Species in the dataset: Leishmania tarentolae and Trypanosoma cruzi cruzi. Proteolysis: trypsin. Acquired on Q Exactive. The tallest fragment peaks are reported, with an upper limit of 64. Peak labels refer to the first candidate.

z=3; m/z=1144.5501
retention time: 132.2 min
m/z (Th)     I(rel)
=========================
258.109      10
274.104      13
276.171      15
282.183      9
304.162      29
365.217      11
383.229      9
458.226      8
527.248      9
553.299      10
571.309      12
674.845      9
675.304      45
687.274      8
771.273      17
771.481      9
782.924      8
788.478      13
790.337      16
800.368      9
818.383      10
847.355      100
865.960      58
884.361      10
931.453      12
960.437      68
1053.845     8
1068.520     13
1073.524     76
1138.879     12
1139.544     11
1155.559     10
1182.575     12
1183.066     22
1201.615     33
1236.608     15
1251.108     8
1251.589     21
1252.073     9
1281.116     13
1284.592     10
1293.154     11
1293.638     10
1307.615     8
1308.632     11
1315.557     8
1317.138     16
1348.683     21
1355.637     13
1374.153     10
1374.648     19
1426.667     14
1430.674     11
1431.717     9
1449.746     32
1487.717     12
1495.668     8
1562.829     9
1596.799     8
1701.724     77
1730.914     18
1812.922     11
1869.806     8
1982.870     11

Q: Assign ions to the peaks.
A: 258.109: int AGE; 274.104: b(3); 276.171: int FK; 282.183: int PAL; 304.162: y(2); 383.229: int PALT; 527.248: b(6)-H2O; 674.845: y(12)²⁺; 675.304: y(6); 687.274: b(7)-H2O; 790.337: y(7); 800.368: b(8)-H2O; 818.383: b(8); 847.355: y(8); 865.960: y(16)²⁺; 931.453: b(9); 960.437: y(9); 1068.520: b(10); 1073.524: y(10); 1138.879: precursor-NH3³⁺; 1155.559: b(11); 1182.575: y(22)²⁺; 1201.615: y(11); 1236.608: b(23)²⁺; 1251.108: y(23)²⁺; 1284.592: b(12); 1293.154: b(24)²⁺; 1307.615: y(24)²⁺; 1348.683: y(12); 1355.637: b(13); 1426.667: b(14); 1431.717: y(13)-H2O; 1449.746: y(13); 1562.829: y(14); 1701.724: b(16); 1730.914: y(16); 1869.806: b(18); 1982.870: b(19)

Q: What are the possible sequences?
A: ASDLGTC(+57.02)ILHSEAAC(+57.02)DPALTFKLLGDNAGEER
Conf.: 99%

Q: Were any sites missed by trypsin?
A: No cut occurred after K22, so the count is 1.

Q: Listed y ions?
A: y2, y6, y7, y8, y9, y10, y11, y12, y13, y14, y16, y22, y23 and y24.